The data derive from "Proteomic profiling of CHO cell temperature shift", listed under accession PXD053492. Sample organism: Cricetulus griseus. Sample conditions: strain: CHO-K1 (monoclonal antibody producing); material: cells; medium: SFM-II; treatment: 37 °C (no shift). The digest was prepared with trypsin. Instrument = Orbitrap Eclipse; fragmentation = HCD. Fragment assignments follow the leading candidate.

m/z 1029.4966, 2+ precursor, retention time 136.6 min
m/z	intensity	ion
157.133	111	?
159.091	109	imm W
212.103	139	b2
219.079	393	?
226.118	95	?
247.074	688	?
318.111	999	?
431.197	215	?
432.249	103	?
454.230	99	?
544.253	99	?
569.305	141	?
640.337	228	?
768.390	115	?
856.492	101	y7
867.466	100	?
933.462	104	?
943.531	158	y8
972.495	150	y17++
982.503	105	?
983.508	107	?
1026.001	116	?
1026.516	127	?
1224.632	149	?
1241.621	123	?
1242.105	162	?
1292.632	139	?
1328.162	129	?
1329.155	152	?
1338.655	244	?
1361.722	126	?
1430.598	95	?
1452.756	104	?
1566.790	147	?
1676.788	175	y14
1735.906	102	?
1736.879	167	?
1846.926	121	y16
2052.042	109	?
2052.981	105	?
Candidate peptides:
1. NPGLDAETWMSPLAWLEK [highly likely, 90%]
Formula: C94H140N22O28S
Monoisotopic mass: 2056.9928 Da
Intensity explained: 14%
Backbone bonds with an ion: 5 of 17
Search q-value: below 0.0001